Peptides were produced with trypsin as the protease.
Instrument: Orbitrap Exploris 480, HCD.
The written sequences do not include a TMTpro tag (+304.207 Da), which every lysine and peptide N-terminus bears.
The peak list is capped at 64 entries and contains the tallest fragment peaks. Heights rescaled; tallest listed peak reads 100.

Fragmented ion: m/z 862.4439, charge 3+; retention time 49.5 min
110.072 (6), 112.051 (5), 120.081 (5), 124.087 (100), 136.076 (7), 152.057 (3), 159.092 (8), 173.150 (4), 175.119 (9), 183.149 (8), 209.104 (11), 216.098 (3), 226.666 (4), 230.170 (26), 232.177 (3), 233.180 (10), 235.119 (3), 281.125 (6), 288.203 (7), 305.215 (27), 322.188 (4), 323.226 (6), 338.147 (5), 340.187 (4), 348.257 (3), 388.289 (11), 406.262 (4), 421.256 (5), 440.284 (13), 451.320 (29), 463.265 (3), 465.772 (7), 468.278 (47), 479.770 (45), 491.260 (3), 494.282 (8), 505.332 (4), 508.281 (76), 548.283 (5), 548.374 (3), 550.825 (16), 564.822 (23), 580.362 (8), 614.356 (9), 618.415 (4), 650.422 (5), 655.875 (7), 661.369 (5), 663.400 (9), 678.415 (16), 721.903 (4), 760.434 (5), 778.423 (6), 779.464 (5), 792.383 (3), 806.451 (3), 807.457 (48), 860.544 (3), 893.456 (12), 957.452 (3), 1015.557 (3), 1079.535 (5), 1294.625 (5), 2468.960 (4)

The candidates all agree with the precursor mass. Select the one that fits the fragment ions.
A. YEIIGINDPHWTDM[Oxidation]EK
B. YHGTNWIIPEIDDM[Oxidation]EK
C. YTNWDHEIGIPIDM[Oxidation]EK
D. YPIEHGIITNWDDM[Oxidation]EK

D fits best. Tally of matched b and y ions: 3 for A, 4 for B, 3 for C and 8 for D.

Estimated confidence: 99%
Marked peaks: immonium H at 110.072, immonium Y at 136.076, immonium W at 159.092, whole tag at 305.215, internal-PIE at 340.187, internal-HGII at 421.256, a1 at 440.284, y1 at 451.320, b1 at 468.278, y2 at 580.362, b8²⁺ at 614.356, a3 at 650.422, b9-H2O²⁺ at 655.875, y3-CH4SO at 663.400, b3 at 678.415, b10²⁺ at 721.903, y4-CH4SO at 778.423, a4 at 779.464, b4 at 807.457, y5-CH4SO at 893.456, y5 at 957.452, y6-CH4SO at 1079.535, y8-CH4SO at 1294.625